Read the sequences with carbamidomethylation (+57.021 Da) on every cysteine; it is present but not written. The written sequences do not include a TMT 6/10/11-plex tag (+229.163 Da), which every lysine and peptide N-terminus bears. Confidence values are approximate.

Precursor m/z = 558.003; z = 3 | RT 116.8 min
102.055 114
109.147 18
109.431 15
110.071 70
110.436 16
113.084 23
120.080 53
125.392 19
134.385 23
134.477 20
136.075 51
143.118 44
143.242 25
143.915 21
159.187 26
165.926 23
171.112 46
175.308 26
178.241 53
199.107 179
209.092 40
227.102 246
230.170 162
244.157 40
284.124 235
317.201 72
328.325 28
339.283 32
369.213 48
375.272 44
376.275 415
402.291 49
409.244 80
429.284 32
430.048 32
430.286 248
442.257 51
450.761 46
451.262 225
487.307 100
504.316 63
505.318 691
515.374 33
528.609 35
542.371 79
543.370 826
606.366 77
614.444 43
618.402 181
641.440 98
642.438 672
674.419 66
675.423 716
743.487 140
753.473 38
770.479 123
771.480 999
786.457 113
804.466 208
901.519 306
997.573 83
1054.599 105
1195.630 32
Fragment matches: 102.055 is immonium E, 143.118 is internal-GL-CO, 171.112 is internal-GL, 199.107 is internal-EP-CO, 209.092 is internal-EP-H2O, 227.102 is internal-EP, 230.170 is tag ion, 244.157 is y2-H2O++, 284.124 is internal-PEG, 317.201 is b1+, 376.275 is y1+, 402.291 is a2+, 430.286 is b2+, 442.257 is y6-H2O++, 451.262 is y6++, 487.307 is y2-H2O+, 505.318 is y2+, 515.374 is a3+, 543.370 is b3+, 614.444 is a4+, 618.402 is y3+, 642.438 is b4+, 675.423 is y4+, 743.487 is a5+, 753.473 is b5-H2O+, 771.480 is b5+, 786.457 is y5-H2O+, 804.466 is y5+, 901.519 is y6+, 997.573 is b7+, 1054.599 is b8+
Possible sequences:
1) SLLVEPEGLEK (prob. 98%)
Modified residues: only the fixed ones
Formula: C70[13C]8H132N14[15N]2O23
Monoisotopic mass: 1670.9860 Da
Bonds covered: 10 of 10
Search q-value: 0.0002
Observed mass: 1670.987 Da

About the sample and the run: Sample source (organism): Felis catus. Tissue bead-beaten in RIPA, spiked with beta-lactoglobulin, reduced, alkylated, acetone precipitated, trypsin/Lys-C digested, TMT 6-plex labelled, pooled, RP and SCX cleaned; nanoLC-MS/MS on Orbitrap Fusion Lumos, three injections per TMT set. Sample details: material: kidney medulla. The proteins had been digested by trypsin. The mass spectrometer was Orbitrap Fusion Lumos.